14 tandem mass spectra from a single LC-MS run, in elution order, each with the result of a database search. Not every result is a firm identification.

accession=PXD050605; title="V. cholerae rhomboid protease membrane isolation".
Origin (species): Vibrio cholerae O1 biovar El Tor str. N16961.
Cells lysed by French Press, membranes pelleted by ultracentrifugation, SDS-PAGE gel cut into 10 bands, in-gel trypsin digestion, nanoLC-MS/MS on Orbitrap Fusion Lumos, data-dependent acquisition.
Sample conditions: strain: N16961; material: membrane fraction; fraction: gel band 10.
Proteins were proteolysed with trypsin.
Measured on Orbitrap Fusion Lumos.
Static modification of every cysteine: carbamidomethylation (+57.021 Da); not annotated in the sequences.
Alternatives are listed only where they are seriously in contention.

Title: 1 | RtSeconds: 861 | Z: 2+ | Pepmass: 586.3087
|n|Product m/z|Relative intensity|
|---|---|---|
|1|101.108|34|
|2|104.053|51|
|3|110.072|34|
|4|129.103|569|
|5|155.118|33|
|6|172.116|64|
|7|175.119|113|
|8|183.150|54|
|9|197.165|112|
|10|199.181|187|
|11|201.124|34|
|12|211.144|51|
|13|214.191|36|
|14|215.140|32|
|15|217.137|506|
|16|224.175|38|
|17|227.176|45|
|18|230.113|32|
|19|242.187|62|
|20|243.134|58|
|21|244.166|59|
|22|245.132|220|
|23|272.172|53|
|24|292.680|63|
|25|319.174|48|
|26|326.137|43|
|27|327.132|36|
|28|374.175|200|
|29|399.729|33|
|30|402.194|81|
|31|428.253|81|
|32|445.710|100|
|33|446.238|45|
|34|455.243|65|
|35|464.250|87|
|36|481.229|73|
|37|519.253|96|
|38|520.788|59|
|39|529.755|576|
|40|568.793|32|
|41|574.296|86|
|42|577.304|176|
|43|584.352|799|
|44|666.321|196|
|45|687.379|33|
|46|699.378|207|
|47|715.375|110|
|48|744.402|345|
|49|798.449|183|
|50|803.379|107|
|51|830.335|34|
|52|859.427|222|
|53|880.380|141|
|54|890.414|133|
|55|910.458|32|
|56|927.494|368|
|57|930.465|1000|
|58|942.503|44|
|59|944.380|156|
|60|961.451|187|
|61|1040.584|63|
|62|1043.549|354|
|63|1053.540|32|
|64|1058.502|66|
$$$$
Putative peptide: MLEVDPSKPR
Confidence in the match: 99%
Other candidates: none in contention
Precursor mass error: -3.3 ppm
Assigned peaks: 101.108: imm. K | 104.053: imm. M | 175.119: y1 | 217.137: a2 | 245.132: b2 | 272.172: y2 | 292.680: y5(2+) | 374.175: b3 | 399.729: y7(2+) | 455.243: y8-H2O(2+) | 464.250: y8(2+) | 520.788: y9(2+) | 577.304: precursor-H2O(2+) | 584.352: y5 | 699.378: y6 | 798.449: y7 | 910.458: y8-NH3 | 927.494: y8 | 1040.584: y9
Probably co-isolated: KIADGLQAAER, charge 2, m/z 586.33; its peaks: 242.187: b2 | 428.253: b4 | 446.238: y4 | 574.296: y5 | 687.379: y6 | 744.402: y7 | 859.427: y8 | 930.465: y9 | 1043.549: y10

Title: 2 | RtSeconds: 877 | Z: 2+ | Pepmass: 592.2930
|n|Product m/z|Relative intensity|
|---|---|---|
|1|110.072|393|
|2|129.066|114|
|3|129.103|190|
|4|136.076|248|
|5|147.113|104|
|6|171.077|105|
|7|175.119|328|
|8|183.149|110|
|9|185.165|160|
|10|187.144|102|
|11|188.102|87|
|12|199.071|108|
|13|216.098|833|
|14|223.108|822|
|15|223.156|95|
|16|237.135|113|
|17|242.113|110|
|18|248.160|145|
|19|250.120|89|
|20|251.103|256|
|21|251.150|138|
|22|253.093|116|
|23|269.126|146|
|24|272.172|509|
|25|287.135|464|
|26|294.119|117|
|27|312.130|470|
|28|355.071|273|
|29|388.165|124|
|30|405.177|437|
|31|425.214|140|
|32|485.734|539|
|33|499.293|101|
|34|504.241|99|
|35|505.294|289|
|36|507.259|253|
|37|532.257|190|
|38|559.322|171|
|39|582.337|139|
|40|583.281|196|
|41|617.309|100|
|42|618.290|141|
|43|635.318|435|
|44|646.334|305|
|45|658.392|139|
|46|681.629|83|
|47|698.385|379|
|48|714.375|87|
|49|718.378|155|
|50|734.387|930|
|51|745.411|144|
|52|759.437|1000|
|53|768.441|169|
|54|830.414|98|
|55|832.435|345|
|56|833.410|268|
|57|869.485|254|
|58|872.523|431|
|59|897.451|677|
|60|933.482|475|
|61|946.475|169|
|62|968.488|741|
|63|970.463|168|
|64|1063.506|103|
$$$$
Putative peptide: TNAYVQCVTK
Confidence in the match: 99%
Other candidates: none in contention
Precursor mass error: +1.0 ppm
Assigned peaks: 129.103: y1-H2O | 136.076: imm. Y | 147.113: y1 | 188.102: a2 | 199.071: b2-NH3 | 216.098: b2 | 248.160: y2 | 269.126: b3-H2O | 287.135: b3 | 388.165: internal VQC | 507.259: y4 | 617.309: y5-H2O | 618.290: y5-NH3 | 635.318: y5 | 734.387: y6 | 897.451: y7 | 968.488: y8
Probably co-isolated: SSHITVVVADR, charge 2, m/z 592.33; its peaks: 175.119: y1 | 312.130: b3 | 425.214: b4 | 559.322: y5 | 658.392: y6 | 759.437: y7 | 872.523: y8

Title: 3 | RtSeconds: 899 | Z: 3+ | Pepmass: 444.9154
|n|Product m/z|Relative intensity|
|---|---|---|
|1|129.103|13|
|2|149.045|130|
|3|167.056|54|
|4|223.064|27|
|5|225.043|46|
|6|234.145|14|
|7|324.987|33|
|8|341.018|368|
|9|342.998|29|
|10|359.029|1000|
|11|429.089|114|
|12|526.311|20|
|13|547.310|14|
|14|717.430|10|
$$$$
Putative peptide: LRQQLM[Oxidation]AIESK
Confidence in the match: 90%
Other candidates: none in contention
Precursor mass error: +0.9 ppm
Assigned peaks: 129.103: y1-H2O | 234.145: y2 | 526.311: b4 | 547.310: y5

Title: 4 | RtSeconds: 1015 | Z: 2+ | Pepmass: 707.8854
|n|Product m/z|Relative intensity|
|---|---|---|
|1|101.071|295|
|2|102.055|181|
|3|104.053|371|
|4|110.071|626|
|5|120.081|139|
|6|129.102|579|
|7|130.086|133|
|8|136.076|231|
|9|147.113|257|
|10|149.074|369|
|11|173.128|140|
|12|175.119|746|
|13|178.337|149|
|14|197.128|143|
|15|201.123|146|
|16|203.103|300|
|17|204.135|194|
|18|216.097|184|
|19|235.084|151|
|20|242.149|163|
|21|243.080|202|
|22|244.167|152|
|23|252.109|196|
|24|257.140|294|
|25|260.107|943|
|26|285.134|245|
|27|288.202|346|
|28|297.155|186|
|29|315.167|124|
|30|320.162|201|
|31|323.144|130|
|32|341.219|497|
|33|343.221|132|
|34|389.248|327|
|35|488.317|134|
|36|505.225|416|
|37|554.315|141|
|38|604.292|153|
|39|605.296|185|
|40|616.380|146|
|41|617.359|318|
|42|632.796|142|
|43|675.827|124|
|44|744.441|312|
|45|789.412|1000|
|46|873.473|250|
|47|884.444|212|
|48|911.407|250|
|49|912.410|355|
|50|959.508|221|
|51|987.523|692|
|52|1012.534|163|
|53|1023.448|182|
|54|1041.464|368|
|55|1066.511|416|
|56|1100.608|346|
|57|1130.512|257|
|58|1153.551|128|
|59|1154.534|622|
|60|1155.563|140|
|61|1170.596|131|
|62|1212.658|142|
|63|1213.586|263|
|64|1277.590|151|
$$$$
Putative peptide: VSQLNEQQVTLR
Confidence in the match: 99%
Other candidates: none in contention
Precursor mass error: -0.9 ppm
Assigned peaks: 101.071: imm. Q | 102.055: imm. E | 175.119: y1 | 288.202: y2 | 297.155: b3-H2O | 315.167: b3 | 389.248: y3 | 488.317: y4 | 616.380: y5 | 744.441: y6 | 873.473: y7 | 987.523: y8 | 1100.608: y9

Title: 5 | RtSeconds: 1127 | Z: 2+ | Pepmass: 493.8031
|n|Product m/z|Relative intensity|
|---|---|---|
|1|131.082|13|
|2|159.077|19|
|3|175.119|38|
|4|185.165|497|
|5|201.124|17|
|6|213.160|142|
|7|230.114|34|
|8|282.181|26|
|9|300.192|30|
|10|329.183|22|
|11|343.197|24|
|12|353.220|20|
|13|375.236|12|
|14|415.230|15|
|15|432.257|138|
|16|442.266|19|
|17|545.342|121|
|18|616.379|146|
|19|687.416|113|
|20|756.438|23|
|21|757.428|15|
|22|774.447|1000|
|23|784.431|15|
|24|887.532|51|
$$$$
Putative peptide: VISAAIGSLR
Confidence in the match: 99%
Other candidates: none in contention
Precursor mass error: -0.4 ppm
Assigned peaks: 131.082: internal SA-CO | 159.077: internal SA | 175.119: y1 | 185.165: a2 | 201.124: internal IS | 213.160: b2 | 230.114: internal SAA | 282.181: b3-H2O | 300.192: b3 | 329.183: internal AIGS | 343.197: internal ISAA | 353.220: b4-H2O | 375.236: y3 | 415.230: y4-NH3 | 432.257: y4 | 442.266: b5 | 545.342: y5 | 616.379: y6 | 687.416: y7 | 756.438: y8-H2O | 757.428: y8-NH3 | 774.447: y8 | 887.532: y9

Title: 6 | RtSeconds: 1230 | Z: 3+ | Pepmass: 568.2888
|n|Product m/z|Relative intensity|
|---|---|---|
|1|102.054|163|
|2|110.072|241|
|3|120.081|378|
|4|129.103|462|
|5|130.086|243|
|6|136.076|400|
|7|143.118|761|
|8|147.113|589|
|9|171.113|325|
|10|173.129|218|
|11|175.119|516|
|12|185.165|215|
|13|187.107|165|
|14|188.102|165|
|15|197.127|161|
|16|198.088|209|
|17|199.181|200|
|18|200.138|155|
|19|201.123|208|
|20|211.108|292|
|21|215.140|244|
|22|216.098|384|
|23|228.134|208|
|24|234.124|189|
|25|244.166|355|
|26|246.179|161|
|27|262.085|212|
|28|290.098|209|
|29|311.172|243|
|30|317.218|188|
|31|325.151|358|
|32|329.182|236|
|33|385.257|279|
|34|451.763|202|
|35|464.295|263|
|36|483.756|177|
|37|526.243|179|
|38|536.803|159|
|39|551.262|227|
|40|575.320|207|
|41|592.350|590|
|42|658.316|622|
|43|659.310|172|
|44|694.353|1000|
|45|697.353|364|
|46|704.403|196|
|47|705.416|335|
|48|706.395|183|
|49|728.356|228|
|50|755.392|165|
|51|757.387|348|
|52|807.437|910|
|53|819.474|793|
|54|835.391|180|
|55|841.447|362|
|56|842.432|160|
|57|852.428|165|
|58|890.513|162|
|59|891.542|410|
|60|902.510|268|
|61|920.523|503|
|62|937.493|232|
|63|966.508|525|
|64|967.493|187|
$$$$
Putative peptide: SSDVM[Oxidation]AGLQYHLPIR
Confidence in the match: 45%
Other candidates: none in contention
Assigned peaks: 110.072: imm. H | 136.076: imm. Y | 175.119: y1 | 290.098: b3 | 385.257: y3
Probably co-isolated: NTLLGEYAVR, charge 2, m/z 568.31; its peaks: 216.098: b2 | 329.182: b3 | 694.353: y6 | 807.437: y7 | 920.523: y8

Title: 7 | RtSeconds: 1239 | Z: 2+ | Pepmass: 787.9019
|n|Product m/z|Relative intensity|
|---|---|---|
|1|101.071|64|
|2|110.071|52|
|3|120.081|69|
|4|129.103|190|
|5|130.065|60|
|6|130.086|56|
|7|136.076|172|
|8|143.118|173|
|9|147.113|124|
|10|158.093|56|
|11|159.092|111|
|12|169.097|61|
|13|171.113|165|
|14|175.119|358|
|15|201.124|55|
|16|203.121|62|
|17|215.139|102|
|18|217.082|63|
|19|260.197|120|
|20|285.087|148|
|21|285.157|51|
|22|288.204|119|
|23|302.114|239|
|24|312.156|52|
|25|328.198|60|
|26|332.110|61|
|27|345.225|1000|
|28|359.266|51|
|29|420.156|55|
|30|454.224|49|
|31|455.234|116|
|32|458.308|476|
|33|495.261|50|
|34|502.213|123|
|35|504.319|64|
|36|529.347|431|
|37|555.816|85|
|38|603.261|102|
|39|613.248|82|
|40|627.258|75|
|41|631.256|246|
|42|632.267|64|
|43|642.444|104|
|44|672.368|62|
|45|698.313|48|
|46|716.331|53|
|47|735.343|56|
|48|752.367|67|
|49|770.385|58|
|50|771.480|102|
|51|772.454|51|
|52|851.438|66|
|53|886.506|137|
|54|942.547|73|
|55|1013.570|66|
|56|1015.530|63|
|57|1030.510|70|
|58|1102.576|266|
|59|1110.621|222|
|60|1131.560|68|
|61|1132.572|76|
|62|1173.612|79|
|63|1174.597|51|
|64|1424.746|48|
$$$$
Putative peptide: WDYPANGNQAVVLK
Confidence in the match: 99%
Other candidates: none in contention
Precursor mass error: +0.2 ppm
Assigned peaks: 101.071: imm. Q | 129.103: y1-H2O | 130.086: y1-NH3 | 136.076: imm. Y | 147.113: y1 | 159.092: imm. W | 260.197: y2 | 302.114: b2 | 359.266: y3 | 555.816: y11(2+) | 771.480: y7 | 942.547: y9 | 1013.570: y10 | 1110.621: y11

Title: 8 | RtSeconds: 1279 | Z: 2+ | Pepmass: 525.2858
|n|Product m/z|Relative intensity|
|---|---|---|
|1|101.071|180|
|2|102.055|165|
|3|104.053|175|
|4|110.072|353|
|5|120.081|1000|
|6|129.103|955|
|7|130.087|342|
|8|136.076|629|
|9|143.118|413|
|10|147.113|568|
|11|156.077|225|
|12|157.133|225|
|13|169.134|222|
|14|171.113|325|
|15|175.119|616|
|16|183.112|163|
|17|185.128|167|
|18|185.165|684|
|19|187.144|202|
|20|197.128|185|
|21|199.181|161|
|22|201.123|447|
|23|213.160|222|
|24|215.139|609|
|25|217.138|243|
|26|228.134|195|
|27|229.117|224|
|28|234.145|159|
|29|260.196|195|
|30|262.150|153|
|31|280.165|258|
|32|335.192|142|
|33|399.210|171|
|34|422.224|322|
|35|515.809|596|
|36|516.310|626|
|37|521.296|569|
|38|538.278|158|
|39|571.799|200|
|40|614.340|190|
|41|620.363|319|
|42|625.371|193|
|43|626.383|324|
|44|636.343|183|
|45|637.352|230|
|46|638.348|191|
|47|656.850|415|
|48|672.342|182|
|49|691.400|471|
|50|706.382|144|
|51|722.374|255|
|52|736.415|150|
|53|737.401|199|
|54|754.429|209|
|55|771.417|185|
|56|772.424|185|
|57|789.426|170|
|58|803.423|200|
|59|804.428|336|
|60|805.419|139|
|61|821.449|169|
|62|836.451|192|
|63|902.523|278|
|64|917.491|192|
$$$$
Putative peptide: DIVEVATFR
Confidence in the match: 60%
Other candidates: M[Oxidation]LLNNLTSK [10%]
Another sequence also explains some of the peaks.
Assigned peaks for the leading candidate: 102.055: imm. E | 120.081: imm. F | 175.119: y1 | 201.123: a2 | 229.117: b2 | 538.278: b5-H2O | 722.374: y6 | 804.428: y7-NH3 | 821.449: y7 | 917.491: y8-NH3

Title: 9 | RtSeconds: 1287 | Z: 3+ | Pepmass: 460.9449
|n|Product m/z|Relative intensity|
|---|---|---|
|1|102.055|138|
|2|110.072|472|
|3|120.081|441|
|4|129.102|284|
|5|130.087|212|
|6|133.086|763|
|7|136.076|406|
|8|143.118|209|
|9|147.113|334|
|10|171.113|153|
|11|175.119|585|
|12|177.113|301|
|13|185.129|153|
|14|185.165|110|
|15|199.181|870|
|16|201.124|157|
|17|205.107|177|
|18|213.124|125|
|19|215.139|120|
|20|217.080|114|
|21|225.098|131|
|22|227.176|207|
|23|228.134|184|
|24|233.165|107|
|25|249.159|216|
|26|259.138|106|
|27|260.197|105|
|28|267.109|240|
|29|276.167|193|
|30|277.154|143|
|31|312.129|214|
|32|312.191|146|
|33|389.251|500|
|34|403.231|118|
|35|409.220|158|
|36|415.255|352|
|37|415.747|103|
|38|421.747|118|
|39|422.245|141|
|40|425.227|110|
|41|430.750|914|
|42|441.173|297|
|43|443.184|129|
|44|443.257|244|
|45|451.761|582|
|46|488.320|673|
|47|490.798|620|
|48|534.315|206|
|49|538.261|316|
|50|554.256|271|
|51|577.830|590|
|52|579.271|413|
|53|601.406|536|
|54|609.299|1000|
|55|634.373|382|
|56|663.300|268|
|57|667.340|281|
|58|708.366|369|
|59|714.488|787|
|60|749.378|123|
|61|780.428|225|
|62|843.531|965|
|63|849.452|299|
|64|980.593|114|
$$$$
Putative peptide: LLSSHELLVLTR
Confidence in the match: 99%
Other candidates: none in contention
Precursor mass error: -0.6 ppm
Assigned peaks: 102.055: imm. E | 110.072: imm. H | 175.119: y1 | 199.181: a2 | 201.124: internal LS | 215.139: internal LT | 225.098: internal SH | 227.176: b2 | 259.138: y2-NH3 | 267.109: internal HE | 276.167: y2 | 312.129: internal SSH | 389.251: y3 | 441.173: internal SSHE | 488.320: y4 | 490.798: y8(2+) | 534.315: y9(2+) | 577.830: y10(2+) | 601.406: y5 | 634.373: y11(2+) | 667.340: b6 | 714.488: y6 | 780.428: b7 | 843.531: y7 | 980.593: y8

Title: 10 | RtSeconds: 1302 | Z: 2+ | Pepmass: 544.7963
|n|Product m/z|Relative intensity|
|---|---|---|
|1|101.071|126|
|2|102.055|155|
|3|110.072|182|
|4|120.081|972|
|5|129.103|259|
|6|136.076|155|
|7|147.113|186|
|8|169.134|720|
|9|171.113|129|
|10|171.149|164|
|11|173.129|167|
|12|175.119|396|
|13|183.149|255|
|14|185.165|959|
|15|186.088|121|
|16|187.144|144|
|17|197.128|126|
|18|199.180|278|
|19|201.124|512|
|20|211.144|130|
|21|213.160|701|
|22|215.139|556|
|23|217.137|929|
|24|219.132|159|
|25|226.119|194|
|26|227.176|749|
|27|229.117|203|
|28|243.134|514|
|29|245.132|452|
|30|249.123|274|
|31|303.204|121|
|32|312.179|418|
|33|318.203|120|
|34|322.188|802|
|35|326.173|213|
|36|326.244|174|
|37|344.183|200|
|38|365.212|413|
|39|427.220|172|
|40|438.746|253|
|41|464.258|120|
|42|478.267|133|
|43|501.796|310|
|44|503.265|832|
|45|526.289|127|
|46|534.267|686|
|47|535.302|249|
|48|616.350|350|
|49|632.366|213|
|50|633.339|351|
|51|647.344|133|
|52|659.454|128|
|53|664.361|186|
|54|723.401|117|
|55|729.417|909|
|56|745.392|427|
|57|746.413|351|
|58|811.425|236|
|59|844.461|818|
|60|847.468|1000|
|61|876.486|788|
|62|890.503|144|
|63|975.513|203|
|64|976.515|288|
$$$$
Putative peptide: LMVELPQMK
Confidence in the match: 99%
Other candidates: none in contention
Precursor mass error: +1.0 ppm
Assigned peaks: 101.071: imm. Q | 102.055: imm. E | 129.103: y1-H2O | 147.113: y1 | 217.137: a2 | 245.132: b2 | 503.265: y4 | 616.350: y5 | 745.392: y6 | 844.461: y7

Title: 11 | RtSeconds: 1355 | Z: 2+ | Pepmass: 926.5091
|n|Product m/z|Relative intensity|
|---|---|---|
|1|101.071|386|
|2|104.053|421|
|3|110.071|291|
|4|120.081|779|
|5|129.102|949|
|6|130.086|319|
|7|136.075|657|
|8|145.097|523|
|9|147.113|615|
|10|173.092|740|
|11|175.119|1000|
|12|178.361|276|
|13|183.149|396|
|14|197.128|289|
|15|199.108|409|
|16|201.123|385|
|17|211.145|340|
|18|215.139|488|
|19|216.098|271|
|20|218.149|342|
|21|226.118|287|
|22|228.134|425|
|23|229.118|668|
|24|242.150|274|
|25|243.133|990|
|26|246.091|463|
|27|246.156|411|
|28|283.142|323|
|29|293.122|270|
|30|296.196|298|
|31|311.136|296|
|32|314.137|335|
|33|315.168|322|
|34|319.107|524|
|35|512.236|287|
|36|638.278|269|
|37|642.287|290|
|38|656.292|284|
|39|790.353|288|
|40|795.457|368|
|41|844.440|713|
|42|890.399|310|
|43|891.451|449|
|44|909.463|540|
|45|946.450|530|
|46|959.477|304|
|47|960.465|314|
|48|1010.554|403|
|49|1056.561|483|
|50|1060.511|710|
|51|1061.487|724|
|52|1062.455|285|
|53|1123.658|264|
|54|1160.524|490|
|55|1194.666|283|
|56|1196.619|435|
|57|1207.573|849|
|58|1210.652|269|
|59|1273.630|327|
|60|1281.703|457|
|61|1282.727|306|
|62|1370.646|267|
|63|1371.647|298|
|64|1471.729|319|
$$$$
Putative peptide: LELSQSALSQHLAWLR
Confidence in the match: 90%
Other candidates: none in contention
Precursor mass error: +1.8 ppm
Assigned peaks: 101.071: imm. Q | 110.071: imm. H | 175.119: y1 | 215.139: a2 | 243.133: b2 | 795.457: y6 | 1010.554: y8 | 1123.658: y9 | 1194.666: y10 | 1281.703: y11

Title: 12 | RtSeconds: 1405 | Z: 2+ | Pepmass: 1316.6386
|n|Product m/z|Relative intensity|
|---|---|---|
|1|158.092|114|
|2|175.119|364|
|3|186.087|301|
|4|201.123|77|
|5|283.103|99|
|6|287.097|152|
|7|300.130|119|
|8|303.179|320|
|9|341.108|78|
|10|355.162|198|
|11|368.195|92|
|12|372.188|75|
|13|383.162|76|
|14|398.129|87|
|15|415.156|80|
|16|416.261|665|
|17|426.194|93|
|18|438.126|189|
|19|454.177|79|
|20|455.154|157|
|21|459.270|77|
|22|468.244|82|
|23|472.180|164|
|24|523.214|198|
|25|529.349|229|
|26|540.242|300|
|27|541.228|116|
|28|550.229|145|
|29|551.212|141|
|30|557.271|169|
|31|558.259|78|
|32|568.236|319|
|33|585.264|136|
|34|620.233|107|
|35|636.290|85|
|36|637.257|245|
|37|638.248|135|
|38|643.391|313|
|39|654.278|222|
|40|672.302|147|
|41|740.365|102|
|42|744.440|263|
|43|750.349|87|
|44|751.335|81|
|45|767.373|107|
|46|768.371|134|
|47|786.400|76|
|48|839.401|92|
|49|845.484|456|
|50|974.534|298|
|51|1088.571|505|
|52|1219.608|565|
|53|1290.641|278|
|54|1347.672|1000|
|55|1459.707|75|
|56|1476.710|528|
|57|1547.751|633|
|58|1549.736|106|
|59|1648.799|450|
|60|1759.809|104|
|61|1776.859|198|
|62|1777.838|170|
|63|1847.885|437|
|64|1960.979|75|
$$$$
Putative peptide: NANDGISIAQTAEGAMNETTNILQR
Confidence in the match: 99%
Other candidates: none in contention
Precursor mass error: +2.6 ppm
Assigned peaks: 158.092: a2 | 175.119: y1 | 186.087: b2 | 201.123: internal IS | 283.103: b3-NH3 | 287.097: internal NDG | 300.130: b3 | 303.179: y2 | 372.188: internal AQTA | 398.129: b4-NH3 | 415.156: b4 | 416.261: y3 | 455.154: b5-NH3 | 472.180: b5 | 529.349: y4 | 557.271: a6 | 568.236: b6-NH3 | 585.264: b6 | 643.391: y5 | 654.278: b7-H2O | 672.302: b7 | 744.440: y6 | 767.373: b8-H2O | 839.401: b9-NH3 | 845.484: y7 | 974.534: y8 | 1088.571: y9 | 1219.608: y10 | 1290.641: y11 | 1347.672: y12 | 1476.710: y13 | 1547.751: y14 | 1648.799: y15 | 1776.859: y16 | 1847.885: y17 | 1960.979: y18

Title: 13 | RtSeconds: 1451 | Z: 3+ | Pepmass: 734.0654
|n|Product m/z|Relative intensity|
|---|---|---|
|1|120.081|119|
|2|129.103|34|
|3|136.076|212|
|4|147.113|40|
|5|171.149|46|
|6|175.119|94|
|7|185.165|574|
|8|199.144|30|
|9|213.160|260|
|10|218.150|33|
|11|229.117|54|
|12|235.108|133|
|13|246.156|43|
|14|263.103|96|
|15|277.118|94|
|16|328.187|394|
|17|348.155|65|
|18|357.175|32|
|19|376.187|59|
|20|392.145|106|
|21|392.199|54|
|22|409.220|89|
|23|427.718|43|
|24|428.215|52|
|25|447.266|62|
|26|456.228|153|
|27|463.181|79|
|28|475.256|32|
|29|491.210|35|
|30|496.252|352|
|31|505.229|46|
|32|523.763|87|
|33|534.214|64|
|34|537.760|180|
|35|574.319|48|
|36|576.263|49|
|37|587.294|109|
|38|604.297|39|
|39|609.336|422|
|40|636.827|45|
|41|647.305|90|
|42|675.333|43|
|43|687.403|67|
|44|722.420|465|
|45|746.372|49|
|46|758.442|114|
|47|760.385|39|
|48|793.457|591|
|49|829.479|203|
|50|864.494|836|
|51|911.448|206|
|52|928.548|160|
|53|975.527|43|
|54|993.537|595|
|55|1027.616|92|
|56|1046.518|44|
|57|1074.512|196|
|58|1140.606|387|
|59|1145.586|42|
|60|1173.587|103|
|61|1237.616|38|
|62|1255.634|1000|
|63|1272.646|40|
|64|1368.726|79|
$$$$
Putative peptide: RHFEVNAGYVVVAALNELAK
Confidence in the match: 99%
Other candidates: none in contention
Precursor mass error: -2.6 ppm
Assigned peaks: 120.081: imm. F | 129.103: y1-H2O | 136.076: imm. Y | 147.113: y1 | 218.150: y2 | 357.175: internal LNE | 376.187: internal FEV | 392.199: b6(2+) | 427.718: b7(2+) | 428.215: internal ALNE | 456.228: b8(2+) | 537.760: b9(2+) | 574.319: y5 | 587.294: b10(2+) | 636.827: b11(2+) | 687.403: y6 | 758.442: y7 | 829.479: y8 | 911.448: b8 | 928.548: y9 | 1027.616: y10 | 1046.518: a9 | 1074.512: b9 | 1145.586: a10 | 1173.587: b10 | 1255.634: b11-NH3 | 1272.646: b11
Probably co-isolated: VLDFEAALLSYAR, charge 2, m/z 734.40; its peaks: 175.119: y1 | 213.160: b2 | 246.156: y2 | 328.187: b3 | 409.220: y3 | 475.256: b4 | 496.252: y4 | 604.297: b5 | 609.336: y5 | 675.333: b6 | 722.420: y6 | 746.372: b7 | 793.457: y7 | 864.494: y8 | 993.537: y9 | 1140.606: y10 | 1368.726: y12

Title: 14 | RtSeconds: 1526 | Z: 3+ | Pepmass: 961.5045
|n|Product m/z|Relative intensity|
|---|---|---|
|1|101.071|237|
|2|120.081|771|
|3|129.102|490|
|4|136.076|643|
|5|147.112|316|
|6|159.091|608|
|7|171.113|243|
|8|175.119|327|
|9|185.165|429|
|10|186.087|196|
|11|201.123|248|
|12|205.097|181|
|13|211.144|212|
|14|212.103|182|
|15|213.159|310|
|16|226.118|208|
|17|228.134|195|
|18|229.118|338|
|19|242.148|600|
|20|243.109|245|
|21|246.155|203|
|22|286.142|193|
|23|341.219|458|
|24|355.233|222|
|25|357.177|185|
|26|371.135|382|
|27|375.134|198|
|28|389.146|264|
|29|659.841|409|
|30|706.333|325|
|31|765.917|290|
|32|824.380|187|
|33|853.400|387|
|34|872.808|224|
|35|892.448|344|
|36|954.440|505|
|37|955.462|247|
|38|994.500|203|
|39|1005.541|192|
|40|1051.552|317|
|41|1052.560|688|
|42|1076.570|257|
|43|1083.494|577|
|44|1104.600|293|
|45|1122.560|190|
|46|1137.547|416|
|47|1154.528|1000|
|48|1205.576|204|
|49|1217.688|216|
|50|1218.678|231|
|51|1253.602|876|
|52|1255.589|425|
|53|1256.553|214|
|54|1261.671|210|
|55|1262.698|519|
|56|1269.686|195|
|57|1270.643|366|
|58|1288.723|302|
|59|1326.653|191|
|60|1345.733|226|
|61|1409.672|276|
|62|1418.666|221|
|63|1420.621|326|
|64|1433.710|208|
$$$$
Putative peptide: VLPITIHGDSAIAGQGVVAETFNMSQAR
Confidence in the match: 90%
Other candidates: none in contention
Precursor mass error: +5.6 ppm
Assigned peaks: 101.071: imm. Q | 120.081: imm. F | 175.119: y1 | 185.165: a2 | 213.159: b2 | 242.148: internal IAG | 243.109: internal GQG | 246.155: y2 | 706.333: y6 | 765.917: b16(2+) | 853.400: y7 | 954.440: y8 | 1083.494: y9 | 1104.600: b11 | 1154.528: y10 | 1217.688: b12 | 1253.602: y11 | 1288.723: b13 | 1326.653: y26-H2O(2+) | 1345.733: b14 | 1409.672: y13